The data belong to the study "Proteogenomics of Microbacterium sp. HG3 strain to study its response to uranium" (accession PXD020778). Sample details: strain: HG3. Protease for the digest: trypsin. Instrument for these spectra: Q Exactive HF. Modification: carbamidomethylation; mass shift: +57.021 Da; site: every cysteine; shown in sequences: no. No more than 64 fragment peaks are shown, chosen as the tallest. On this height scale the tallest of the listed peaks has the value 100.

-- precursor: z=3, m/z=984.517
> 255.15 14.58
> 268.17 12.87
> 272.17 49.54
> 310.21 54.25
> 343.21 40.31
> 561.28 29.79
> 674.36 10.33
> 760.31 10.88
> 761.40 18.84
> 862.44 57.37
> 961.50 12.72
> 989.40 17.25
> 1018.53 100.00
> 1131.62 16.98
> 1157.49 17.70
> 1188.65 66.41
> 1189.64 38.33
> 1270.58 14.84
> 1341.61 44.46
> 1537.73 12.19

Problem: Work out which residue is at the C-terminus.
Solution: Arginine (R)

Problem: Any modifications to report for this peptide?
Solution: No modifications to list.

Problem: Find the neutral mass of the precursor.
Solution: First m/z − 1.00728, then × 3: 2950.529 Da.

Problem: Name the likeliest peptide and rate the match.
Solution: SVGVCGEAGGDPALAPVLIGLGVTSLSMAPR (confidence 99%)

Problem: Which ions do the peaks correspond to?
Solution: 255.15 is y(2)-17, 268.17 is int APV, 272.17 is y(2), 310.21 is int PVL, 343.21 is y(3), 561.28 is y(5), 674.36 is y(6), 761.40 is y(7), 862.44 is y(8), 961.50 is y(9), 989.40 is b(11), 1018.53 is y(10), 1131.62 is y(11), 1157.49 is b(13), 1188.65 is y(12), 1270.58 is b(14), 1341.61 is b(15), 1537.73 is b(17)